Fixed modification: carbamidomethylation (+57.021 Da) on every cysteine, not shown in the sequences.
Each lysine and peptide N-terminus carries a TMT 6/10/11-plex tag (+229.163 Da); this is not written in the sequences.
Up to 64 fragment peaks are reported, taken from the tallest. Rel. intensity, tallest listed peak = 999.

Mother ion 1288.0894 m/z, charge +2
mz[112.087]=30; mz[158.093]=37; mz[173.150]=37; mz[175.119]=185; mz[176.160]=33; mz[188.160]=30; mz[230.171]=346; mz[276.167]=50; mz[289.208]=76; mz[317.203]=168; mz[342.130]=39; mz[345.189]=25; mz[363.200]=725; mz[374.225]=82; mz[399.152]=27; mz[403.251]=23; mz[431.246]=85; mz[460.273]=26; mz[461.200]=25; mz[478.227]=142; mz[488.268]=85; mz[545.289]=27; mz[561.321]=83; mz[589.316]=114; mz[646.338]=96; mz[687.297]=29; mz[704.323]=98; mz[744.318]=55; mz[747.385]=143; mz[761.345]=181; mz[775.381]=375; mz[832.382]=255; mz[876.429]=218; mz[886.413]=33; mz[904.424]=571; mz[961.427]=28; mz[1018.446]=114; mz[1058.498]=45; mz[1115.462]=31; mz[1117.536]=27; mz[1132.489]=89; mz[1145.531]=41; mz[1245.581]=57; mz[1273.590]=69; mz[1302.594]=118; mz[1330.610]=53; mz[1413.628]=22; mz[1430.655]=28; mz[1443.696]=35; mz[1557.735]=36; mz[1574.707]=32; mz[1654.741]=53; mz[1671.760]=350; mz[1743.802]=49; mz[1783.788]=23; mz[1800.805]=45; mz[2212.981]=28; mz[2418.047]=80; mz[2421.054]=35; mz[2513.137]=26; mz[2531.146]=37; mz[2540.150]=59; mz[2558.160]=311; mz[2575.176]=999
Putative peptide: SGGGTGEEPGSQGLNGEAGPEDSTR 99%
Formula: C99[13C]4H164N31[15N]O45 | Mass error: +0.4 ppm | Share of listed intensity explained: 91% | Bonds covered: 23 of 24 | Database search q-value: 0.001 | Source protein: Protein phosphatase 1G (PPM1G, O15355) | Residues: 173-197 | Protein's organism: Homo sapiens | Precursor neutral mass: 2574.164 Da
Peak labels: 112.087 [imm(R-NH3)] | 158.093 [y1-NH3] | 175.119 [y1] | 230.171 [cleaved tag] | 276.167 [y2] | 289.208 [a1] | 317.203 [b1] | 342.130 [int. PED] | 345.189 [y3-H2O] | 363.200 [y3] | 374.225 [b2] | 399.152 [int. GPED] | 403.251 [a3] | 431.246 [b3] | 460.273 [a4] | 461.200 [y4-NH3] | 478.227 [y4] | 488.268 [b4] | 561.321 [a5] | 589.316 [b5] | 646.338 [b6] | 687.297 [y6-NH3] | 704.323 [y6] | 744.318 [y7-NH3] | 747.385 [a7] | 761.345 [y7] | 775.381 [b7] | 832.382 [y8] | 876.429 [a8] | 886.413 [b8-H2O] | 904.424 [b8] | 961.427 [y9] | 1018.446 [y10] | 1058.498 [b10] | 1115.462 [y11-NH3] | 1117.536 [a11] | 1132.489 [y11] | 1145.531 [b11] | 1245.581 [y12] | 1273.590 [b12] | 1302.594 [y13] | 1330.610 [b13] | 1413.628 [y14-NH3] | 1430.655 [y14] | 1443.696 [b14] | 1557.735 [b15] | 1574.707 [y16] | 1654.741 [y17-NH3] | 1671.760 [y17] | 1743.802 [b17] | 1783.788 [y18-NH3] | 1800.805 [y18] | 2212.981 [b22] | 2575.176 [p]

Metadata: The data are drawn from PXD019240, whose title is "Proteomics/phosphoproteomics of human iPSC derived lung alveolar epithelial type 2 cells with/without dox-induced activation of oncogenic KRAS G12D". Origin (species): Homo sapiens. The peptides result from digestion with trypsin. The spectra were recorded on Q Exactive HF-X. Fragment m/z values are singly charged equivalents where a charge could be assigned, and as recorded otherwise.